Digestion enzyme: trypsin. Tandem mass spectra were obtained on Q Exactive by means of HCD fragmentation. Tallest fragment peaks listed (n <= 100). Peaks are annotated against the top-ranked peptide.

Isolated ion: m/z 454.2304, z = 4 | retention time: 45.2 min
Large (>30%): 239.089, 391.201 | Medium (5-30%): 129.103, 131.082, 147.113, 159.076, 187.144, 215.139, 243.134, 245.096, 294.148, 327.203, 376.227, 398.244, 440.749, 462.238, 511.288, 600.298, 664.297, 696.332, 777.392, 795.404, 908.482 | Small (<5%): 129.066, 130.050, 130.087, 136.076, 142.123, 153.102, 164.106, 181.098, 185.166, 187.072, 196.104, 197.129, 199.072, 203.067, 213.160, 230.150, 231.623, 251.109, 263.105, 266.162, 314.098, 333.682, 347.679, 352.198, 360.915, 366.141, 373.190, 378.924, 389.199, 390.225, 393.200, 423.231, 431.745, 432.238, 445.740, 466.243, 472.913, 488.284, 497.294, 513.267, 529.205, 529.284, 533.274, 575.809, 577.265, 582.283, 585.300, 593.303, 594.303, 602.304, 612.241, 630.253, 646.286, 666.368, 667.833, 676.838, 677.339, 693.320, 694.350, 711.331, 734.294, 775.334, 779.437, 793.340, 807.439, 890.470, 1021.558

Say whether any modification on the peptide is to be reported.
Affirmative: oxidation on M15.

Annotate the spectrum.
y1 = 147.11, y2 = 294.15, y3 = 391.20, y3++ = 196.10, y4 = 462.24, y4++ = 231.62, y5 = 577.27, y6 = 664.30, y7 = 793.34, b2 = 215.14, b3 = 352.20, b6++ = 333.68, b7 = 779.44, b7++ = 390.23, b8 = 908.48, b9++ = 511.29, b10++ = 575.81, b12++ = 676.84, y1-H2O = 129.10, y1-NH3 = 130.09, y2-CH4SO = 230.15, y3-CH4SO = 327.20, y3-H2O = 373.19, y3-CH4SO++ = 164.11, y5-CH4SO = 513.27, y6-CH4SO = 600.30, y6-H2O = 646.29, y7-H2O = 775.33, b2-H2O = 197.13, b8-H2O = 890.47, b8-H2O++ = 445.74, b12-H2O++ = 667.83, a2 = 187.14, b12++ isotope = 677.34

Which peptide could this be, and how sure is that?
- ITHKGEIEIESDAPM(ox)K, 99%

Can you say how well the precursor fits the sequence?
Since the calculated m/z is 454.2305, the error works out to -0.1 ppm.

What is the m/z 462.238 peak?
That's y4 at m/z 462.238, in other words the last 4 residues (APMK), charge 1+.

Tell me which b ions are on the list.
b2, b3, b6, b7, b8, b9, b10 and b12.